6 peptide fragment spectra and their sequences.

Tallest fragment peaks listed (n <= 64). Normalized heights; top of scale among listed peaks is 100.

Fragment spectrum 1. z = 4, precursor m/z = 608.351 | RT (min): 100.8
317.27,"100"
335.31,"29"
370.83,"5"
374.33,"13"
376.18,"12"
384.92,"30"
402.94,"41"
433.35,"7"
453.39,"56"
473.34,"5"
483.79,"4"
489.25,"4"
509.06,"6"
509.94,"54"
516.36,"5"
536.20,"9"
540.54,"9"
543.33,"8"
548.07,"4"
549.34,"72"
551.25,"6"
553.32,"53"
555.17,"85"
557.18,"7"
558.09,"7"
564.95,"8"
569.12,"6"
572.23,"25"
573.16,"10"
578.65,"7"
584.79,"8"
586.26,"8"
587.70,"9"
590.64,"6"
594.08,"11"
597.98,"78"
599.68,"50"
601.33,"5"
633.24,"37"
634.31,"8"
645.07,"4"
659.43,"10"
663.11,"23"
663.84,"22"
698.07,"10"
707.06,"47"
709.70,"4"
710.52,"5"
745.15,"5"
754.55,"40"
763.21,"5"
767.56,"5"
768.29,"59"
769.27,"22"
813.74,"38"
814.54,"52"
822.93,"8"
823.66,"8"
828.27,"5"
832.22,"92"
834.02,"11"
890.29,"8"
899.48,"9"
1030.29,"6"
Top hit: (tmt)-LASAPVPFTVLSLTGNPC(cam)K(tmt) - almost certain
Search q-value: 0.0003
From protein: E3 ubiquitin-protein ligase UBR4 (Ubr4, A2AN08)
Position in protein: 1943-1961
Precursor neutral mass: 2429.375 Da
Peak identities:
317.27,"100" (y3++)
335.31,"29" (b5++)
370.83,"5" (unknown)
374.33,"13" (y4++)
376.18,"12" (y1)
384.92,"30" (unknown)
402.94,"41" (unknown)
433.35,"7" (unknown)
453.39,"56" (y6++)
473.34,"5" (a3)
483.79,"4" (unknown)
489.25,"4" (unknown)
509.06,"6" (unknown)
509.94,"54" (y7++)
516.36,"5" (unknown)
536.20,"9" (y2)
540.54,"9" (unknown)
543.33,"8" (unknown)
548.07,"4" (unknown)
549.34,"72" (unknown)
551.25,"6" (unknown)
553.32,"53" (y8++)
555.17,"85" (unknown)
557.18,"7" (b9++)
558.09,"7" (unknown)
564.95,"8" (unknown)
569.12,"6" (unknown)
572.23,"25" (b4)
573.16,"10" (b4 M+1)
578.65,"7" (unknown)
584.79,"8" (unknown)
586.26,"8" (unknown)
587.70,"9" (unknown)
590.64,"6" (unknown)
594.08,"11" (unknown)
597.98,"78" (b10-H2O++)
599.68,"50" (unknown)
601.33,"5" (unknown)
633.24,"37" (y3)
634.31,"8" (y3 M+1)
645.07,"4" (unknown)
659.43,"10" (y10++)
663.11,"23" (b11++)
663.84,"22" (unknown)
698.07,"10" (b12-H2O++)
707.06,"47" (b12++)
709.70,"4" (y11++)
710.52,"5" (unknown)
745.15,"5" (unknown)
754.55,"40" (b13-H2O++)
763.21,"5" (unknown)
767.56,"5" (unknown)
768.29,"59" (b6)
769.27,"22" (b6 M+1)
813.74,"38" (b14++)
814.54,"52" (unknown)
822.93,"8" (y13-H2O++)
823.66,"8" (unknown)
828.27,"5" (unknown)
832.22,"92" (y13++)
834.02,"11" (unknown)
890.29,"8" (unknown)
899.48,"9" (b16++)
1030.29,"6" (unknown)

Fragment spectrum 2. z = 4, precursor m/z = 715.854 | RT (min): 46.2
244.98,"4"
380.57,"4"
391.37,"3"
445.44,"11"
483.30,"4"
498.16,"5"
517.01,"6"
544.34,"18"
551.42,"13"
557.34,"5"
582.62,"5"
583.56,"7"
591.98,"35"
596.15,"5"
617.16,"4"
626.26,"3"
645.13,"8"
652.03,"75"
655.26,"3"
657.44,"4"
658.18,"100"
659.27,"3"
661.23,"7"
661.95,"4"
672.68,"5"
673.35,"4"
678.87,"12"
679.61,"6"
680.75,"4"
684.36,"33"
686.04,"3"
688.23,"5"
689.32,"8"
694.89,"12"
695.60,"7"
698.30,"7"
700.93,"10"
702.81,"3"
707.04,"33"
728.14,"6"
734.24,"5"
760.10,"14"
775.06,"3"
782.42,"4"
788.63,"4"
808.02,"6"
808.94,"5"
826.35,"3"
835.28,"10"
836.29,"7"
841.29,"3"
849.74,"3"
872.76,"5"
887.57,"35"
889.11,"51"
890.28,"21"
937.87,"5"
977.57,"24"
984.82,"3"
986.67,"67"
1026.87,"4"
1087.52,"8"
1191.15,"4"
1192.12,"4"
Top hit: (tmt)-ASEQDEPTPQK(tmt)PQSAFYYC(cam)R - almost certain
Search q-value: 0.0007
From protein: Ral GTPase-activating protein subunit alpha-1 (Ralgapa1, Q6GYP7)
Position in protein: 1746-1765
Precursor neutral mass: 2859.387 Da
Peak identities:
244.98,"4" (unknown)
380.57,"4" (unknown)
391.37,"3" (unknown)
445.44,"11" (unknown)
483.30,"4" (unknown)
498.16,"5" (y3)
517.01,"6" (unknown)
544.34,"18" (b8++)
551.42,"13" (unknown)
557.34,"5" (unknown)
582.62,"5" (unknown)
583.56,"7" (unknown)
591.98,"35" (y12+++)
596.15,"5" (unknown)
617.16,"4" (unknown)
626.26,"3" (unknown)
645.13,"8" (b4)
652.03,"75" (unknown)
655.26,"3" (unknown)
657.44,"4" (unknown)
658.18,"100" (y14+++)
659.27,"3" (unknown)
661.23,"7" (y4)
661.95,"4" (unknown)
672.68,"5" (unknown)
673.35,"4" (unknown)
678.87,"12" (unknown)
679.61,"6" (unknown)
680.75,"4" (unknown)
684.36,"33" (unknown)
686.04,"3" (unknown)
688.23,"5" (unknown)
689.32,"8" (unknown)
694.89,"12" (unknown)
695.60,"7" (unknown)
698.30,"7" (unknown)
700.93,"10" (y15+++)
702.81,"3" (unknown)
707.04,"33" (unknown)
728.14,"6" (unknown)
734.24,"5" (unknown)
760.10,"14" (b5)
775.06,"3" (unknown)
782.42,"4" (unknown)
788.63,"4" (unknown)
808.02,"6" (y5)
808.94,"5" (unknown)
826.35,"3" (unknown)
835.28,"10" (b11++)
836.29,"7" (unknown)
841.29,"3" (unknown)
849.74,"3" (unknown)
872.76,"5" (unknown)
887.57,"35" (y12++)
889.11,"51" (b6)
890.28,"21" (b6 M+1)
937.87,"5" (y13++)
977.57,"24" (y14-H2O++)
984.82,"3" (unknown)
986.67,"67" (y14++)
1026.87,"4" (b15++)
1087.52,"8" (b8)
1191.15,"4" (unknown)
1192.12,"4" (unknown)

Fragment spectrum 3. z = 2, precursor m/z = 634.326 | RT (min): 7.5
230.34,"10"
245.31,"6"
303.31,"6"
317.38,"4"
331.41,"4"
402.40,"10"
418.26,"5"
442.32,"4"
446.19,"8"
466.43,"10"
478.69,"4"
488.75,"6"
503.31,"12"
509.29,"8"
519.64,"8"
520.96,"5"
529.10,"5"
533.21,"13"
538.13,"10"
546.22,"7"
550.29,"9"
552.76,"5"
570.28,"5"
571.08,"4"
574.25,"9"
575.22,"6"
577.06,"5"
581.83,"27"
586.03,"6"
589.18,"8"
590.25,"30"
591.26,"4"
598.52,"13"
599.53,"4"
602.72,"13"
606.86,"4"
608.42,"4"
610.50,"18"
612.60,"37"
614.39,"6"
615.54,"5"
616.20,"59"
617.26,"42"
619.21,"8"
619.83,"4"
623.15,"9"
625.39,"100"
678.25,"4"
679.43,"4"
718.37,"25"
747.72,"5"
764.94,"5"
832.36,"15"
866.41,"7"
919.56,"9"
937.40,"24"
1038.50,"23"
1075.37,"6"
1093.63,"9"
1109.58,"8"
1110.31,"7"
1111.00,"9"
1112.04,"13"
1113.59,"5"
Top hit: (tmt)-TATSQGGSSSR - almost certain
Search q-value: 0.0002
From protein: Claudin-23 (Cldn23, Q9D7D7)
Position in protein: 271-281
Precursor neutral mass: 1266.637 Da
Peak identities:
230.34,"10" (unknown)
245.31,"6" (unknown)
303.31,"6" (a1)
317.38,"4" (unknown)
331.41,"4" (unknown)
402.40,"10" (b2)
418.26,"5" (y4-H2O)
442.32,"4" (unknown)
446.19,"8" (unknown)
466.43,"10" (unknown)
478.69,"4" (unknown)
488.75,"6" (unknown)
503.31,"12" (b3)
509.29,"8" (unknown)
519.64,"8" (unknown)
520.96,"5" (unknown)
529.10,"5" (unknown)
533.21,"13" (y6-NH3)
538.13,"10" (unknown)
546.22,"7" (unknown)
550.29,"9" (y6)
552.76,"5" (unknown)
570.28,"5" (unknown)
571.08,"4" (unknown)
574.25,"9" (unknown)
575.22,"6" (unknown)
577.06,"5" (unknown)
581.83,"27" (unknown)
586.03,"6" (unknown)
589.18,"8" (unknown)
590.25,"30" (b4)
591.26,"4" (b4 M+1)
598.52,"13" (unknown)
599.53,"4" (unknown)
602.72,"13" (unknown)
606.86,"4" (unknown)
608.42,"4" (unknown)
610.50,"18" (unknown)
612.60,"37" (unknown)
614.39,"6" (unknown)
615.54,"5" (unknown)
616.20,"59" (unknown)
617.26,"42" (unknown)
619.21,"8" (unknown)
619.83,"4" (unknown)
623.15,"9" (unknown)
625.39,"100" (prec-H2O++)
678.25,"4" (y7)
679.43,"4" (unknown)
718.37,"25" (b5)
747.72,"5" (unknown)
764.94,"5" (unknown)
832.36,"15" (b7)
866.41,"7" (y9)
919.56,"9" (b8)
937.40,"24" (y10)
1038.50,"23" (unknown)
1075.37,"6" (b10-H2O)
1093.63,"9" (b10)
1109.58,"8" (unknown)
1110.31,"7" (unknown)
1111.00,"9" (unknown)
1112.04,"13" (unknown)
1113.59,"5" (unknown)

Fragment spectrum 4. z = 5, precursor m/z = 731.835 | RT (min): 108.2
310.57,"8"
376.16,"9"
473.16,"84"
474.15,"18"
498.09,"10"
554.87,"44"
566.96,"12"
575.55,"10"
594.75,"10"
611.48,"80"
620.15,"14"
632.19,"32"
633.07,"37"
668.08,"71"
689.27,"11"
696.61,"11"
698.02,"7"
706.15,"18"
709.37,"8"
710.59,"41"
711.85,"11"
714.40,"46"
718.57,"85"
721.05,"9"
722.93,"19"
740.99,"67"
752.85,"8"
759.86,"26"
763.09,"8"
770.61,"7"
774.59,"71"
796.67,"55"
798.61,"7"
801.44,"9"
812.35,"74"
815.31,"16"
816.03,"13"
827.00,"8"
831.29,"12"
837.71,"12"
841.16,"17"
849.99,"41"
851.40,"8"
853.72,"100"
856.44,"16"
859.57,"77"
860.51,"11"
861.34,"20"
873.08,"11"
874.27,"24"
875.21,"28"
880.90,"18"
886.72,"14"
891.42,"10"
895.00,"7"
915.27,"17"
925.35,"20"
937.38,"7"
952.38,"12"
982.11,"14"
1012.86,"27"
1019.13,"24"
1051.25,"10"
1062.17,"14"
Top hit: (tmt)-QLLWGPALLITPVLEPGK(tmt)TEVTGYFPK(tmt) - highly likely
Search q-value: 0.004
From protein: Lysosomal alpha-glucosidase (Gaa, P70699)
Position in protein: 743-769
Precursor neutral mass: 3654.139 Da
Peak identities:
310.57,"8" (y3++)
376.16,"9" (y1)
473.16,"84" (y2)
474.15,"18" (y2 M+1)
498.09,"10" (unknown)
554.87,"44" (unknown)
566.96,"12" (unknown)
575.55,"10" (unknown)
594.75,"10" (unknown)
611.48,"80" (unknown)
620.15,"14" (unknown)
632.19,"32" (unknown)
633.07,"37" (unknown)
668.08,"71" (unknown)
689.27,"11" (unknown)
696.61,"11" (unknown)
698.02,"7" (unknown)
706.15,"18" (unknown)
709.37,"8" (unknown)
710.59,"41" (unknown)
711.85,"11" (unknown)
714.40,"46" (unknown)
718.57,"85" (unknown)
721.05,"9" (unknown)
722.93,"19" (unknown)
740.99,"67" (y16+++)
752.85,"8" (unknown)
759.86,"26" (unknown)
763.09,"8" (unknown)
770.61,"7" (b4)
774.59,"71" (y17+++)
796.67,"55" (unknown)
798.61,"7" (unknown)
801.44,"9" (unknown)
812.35,"74" (y18+++)
815.31,"16" (unknown)
816.03,"13" (unknown)
827.00,"8" (unknown)
831.29,"12" (unknown)
837.71,"12" (unknown)
841.16,"17" (unknown)
849.99,"41" (y19+++)
851.40,"8" (unknown)
853.72,"100" (unknown)
856.44,"16" (unknown)
859.57,"77" (unknown)
860.51,"11" (unknown)
861.34,"20" (unknown)
873.08,"11" (b14++)
874.27,"24" (unknown)
875.21,"28" (unknown)
880.90,"18" (unknown)
886.72,"14" (unknown)
891.42,"10" (unknown)
895.00,"7" (unknown)
915.27,"17" (unknown)
925.35,"20" (unknown)
937.38,"7" (b15++)
952.38,"12" (unknown)
982.11,"14" (unknown)
1012.86,"27" (y14++)
1019.13,"24" (unknown)
1051.25,"10" (unknown)
1062.17,"14" (y15++)

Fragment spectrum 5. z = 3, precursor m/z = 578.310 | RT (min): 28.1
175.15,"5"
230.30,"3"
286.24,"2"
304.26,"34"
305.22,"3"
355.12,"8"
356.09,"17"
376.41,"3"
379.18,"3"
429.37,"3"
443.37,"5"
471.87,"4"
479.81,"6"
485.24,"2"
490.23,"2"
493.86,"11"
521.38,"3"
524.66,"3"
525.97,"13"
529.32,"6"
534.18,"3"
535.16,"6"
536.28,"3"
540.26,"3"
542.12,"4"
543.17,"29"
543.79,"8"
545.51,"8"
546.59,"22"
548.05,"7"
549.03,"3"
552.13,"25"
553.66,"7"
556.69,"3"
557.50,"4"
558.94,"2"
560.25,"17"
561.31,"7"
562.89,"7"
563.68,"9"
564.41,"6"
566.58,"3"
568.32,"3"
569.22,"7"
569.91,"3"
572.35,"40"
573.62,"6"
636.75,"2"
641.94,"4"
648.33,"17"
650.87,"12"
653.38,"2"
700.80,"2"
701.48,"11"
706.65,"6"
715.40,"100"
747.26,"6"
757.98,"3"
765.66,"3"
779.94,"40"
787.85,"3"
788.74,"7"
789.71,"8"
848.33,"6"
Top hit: (tmt)-RNGLSQTVSQEER - almost certain
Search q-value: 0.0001
From protein: Rho guanine nucleotide exchange factor 26 (Arhgef26, D3YYY8)
Position in protein: 424-436
Precursor neutral mass: 1731.908 Da
Peak identities:
175.15,"5" (y1)
230.30,"3" (unknown)
286.24,"2" (y2-H2O)
304.26,"34" (y2)
305.22,"3" (unknown)
355.12,"8" (unknown)
356.09,"17" (unknown)
376.41,"3" (unknown)
379.18,"3" (unknown)
429.37,"3" (unknown)
443.37,"5" (unknown)
471.87,"4" (unknown)
479.81,"6" (unknown)
485.24,"2" (unknown)
490.23,"2" (unknown)
493.86,"11" (b7++)
521.38,"3" (unknown)
524.66,"3" (unknown)
525.97,"13" (unknown)
529.32,"6" (unknown)
534.18,"3" (unknown)
535.16,"6" (unknown)
536.28,"3" (unknown)
540.26,"3" (unknown)
542.12,"4" (unknown)
543.17,"29" (b8++ or y4-H2O)
543.79,"8" (unknown)
545.51,"8" (unknown)
546.59,"22" (unknown)
548.05,"7" (unknown)
549.03,"3" (unknown)
552.13,"25" (unknown)
553.66,"7" (unknown)
556.69,"3" (unknown)
557.50,"4" (b3)
558.94,"2" (unknown)
560.25,"17" (unknown)
561.31,"7" (unknown)
562.89,"7" (unknown)
563.68,"9" (unknown)
564.41,"6" (unknown)
566.58,"3" (unknown)
568.32,"3" (unknown)
569.22,"7" (unknown)
569.91,"3" (unknown)
572.35,"40" (prec-H2O+++)
573.62,"6" (unknown)
636.75,"2" (unknown)
641.94,"4" (unknown)
648.33,"17" (y5)
650.87,"12" (b10++)
653.38,"2" (unknown)
700.80,"2" (unknown)
701.48,"11" (unknown)
706.65,"6" (unknown)
715.40,"100" (b11++)
747.26,"6" (y6)
757.98,"3" (unknown)
765.66,"3" (unknown)
779.94,"40" (b12++)
787.85,"3" (unknown)
788.74,"7" (unknown)
789.71,"8" (unknown)
848.33,"6" (y7)

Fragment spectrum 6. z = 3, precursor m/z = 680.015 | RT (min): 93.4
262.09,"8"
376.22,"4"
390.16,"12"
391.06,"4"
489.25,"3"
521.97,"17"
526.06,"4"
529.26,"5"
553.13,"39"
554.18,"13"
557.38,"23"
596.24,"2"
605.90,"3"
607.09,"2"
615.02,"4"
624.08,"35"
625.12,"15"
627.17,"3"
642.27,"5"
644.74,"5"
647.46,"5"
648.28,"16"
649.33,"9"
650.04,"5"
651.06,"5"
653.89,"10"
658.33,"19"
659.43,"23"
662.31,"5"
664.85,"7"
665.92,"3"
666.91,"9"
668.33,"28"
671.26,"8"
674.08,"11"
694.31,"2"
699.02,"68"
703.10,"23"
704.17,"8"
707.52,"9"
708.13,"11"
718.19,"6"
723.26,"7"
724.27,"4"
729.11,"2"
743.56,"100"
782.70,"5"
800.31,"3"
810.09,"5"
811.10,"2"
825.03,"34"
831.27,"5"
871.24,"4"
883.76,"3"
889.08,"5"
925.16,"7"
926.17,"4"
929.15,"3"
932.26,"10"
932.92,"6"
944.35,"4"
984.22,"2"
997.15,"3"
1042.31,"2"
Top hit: (tmt)-EGSSIPELADSVAYQSR - almost certain
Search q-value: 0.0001
From protein: A-kinase anchor protein 9 (Akap9, Q70FJ1)
Position in protein: 2786-2802
Precursor neutral mass: 2037.023 Da
Peak identities:
262.09,"8" (y2)
376.22,"4" (unknown)
390.16,"12" (y3)
391.06,"4" (y3 M+1)
489.25,"3" (unknown)
521.97,"17" (b8++)
526.06,"4" (unknown)
529.26,"5" (unknown)
553.13,"39" (y4)
554.18,"13" (y4 M+1)
557.38,"23" (b9++)
596.24,"2" (unknown)
605.90,"3" (unknown)
607.09,"2" (unknown)
615.02,"4" (unknown)
624.08,"35" (y5)
625.12,"15" (y5 M+1)
627.17,"3" (unknown)
642.27,"5" (unknown)
644.74,"5" (unknown)
647.46,"5" (unknown)
648.28,"16" (unknown)
649.33,"9" (unknown)
650.04,"5" (unknown)
651.06,"5" (unknown)
653.89,"10" (unknown)
658.33,"19" (b11++)
659.43,"23" (y12-H2O++)
662.31,"5" (unknown)
664.85,"7" (unknown)
665.92,"3" (unknown)
666.91,"9" (unknown)
668.33,"28" (y12++)
671.26,"8" (unknown)
674.08,"11" (prec-H2O+++)
694.31,"2" (unknown)
699.02,"68" (b12-H2O++)
703.10,"23" (b5)
704.17,"8" (b5 M+1)
707.52,"9" (unknown)
708.13,"11" (b12++)
718.19,"6" (unknown)
723.26,"7" (y6)
724.27,"4" (y6 M+1)
729.11,"2" (unknown)
743.56,"100" (b13++)
782.70,"5" (unknown)
800.31,"3" (b6)
810.09,"5" (unknown)
811.10,"2" (unknown)
825.03,"34" (b14++)
831.27,"5" (unknown)
871.24,"4" (unknown)
883.76,"3" (unknown)
889.08,"5" (unknown)
925.16,"7" (unknown)
926.17,"4" (unknown)
929.15,"3" (unknown)
932.26,"10" (b16++)
932.92,"6" (unknown)
944.35,"4" (unknown)
984.22,"2" (unknown)
997.15,"3" (unknown)
1042.31,"2" (b8)

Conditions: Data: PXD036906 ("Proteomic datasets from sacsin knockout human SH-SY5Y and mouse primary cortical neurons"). The material is from Mus musculus. Cleaved with trypsin. Tandem mass spectra were obtained by CID. Expect fragment mass errors of up to 0.5 m/z.